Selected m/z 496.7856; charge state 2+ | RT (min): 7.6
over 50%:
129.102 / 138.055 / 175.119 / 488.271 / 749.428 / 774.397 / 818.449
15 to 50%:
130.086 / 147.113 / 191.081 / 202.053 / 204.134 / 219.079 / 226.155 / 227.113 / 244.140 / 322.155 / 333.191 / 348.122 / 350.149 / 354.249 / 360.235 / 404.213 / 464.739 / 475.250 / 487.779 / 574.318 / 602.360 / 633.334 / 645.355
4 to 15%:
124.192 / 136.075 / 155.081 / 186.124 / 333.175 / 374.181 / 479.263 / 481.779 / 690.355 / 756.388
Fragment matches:
- y1, 175.119
- y3, 360.235
- y5, 602.360
- y6, 749.428
- b2, 244.140
- b5, 633.334
- b6, 690.355
- b7, 818.449
- b2-NH3, 227.113
- b3-NH3, 374.181
- parent-H2O(2+), 487.779
- parent-NH3(2+), 488.271
- GK internal, 186.124
Best match: SRFLEGKR
Match probability: 0.99
Mods: none | Elemental formula: C43H73N15O12 | Calculated mass: 991.5563 Da | Mass error: +0.3 ppm | Explained intensity: 43% | Bonds covered: 5 of 7 | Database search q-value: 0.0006 | Protein: NADH-ubiquinone oxidoreductase 75 kDa subunit, mitochondrial (NDUFS1, P28331) | Organism: Homo sapiens

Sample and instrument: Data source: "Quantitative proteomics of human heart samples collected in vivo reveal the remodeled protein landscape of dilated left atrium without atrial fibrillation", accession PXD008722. The specimen is from Homo sapiens. Experimental condition: material: right atrium biopsy; clinical group: mitral valve regurgitation; fraction: 8. Protein digestion was performed with trypsin. The mass spectrometer used was Q Exactive, with HCD as the fragmentation method.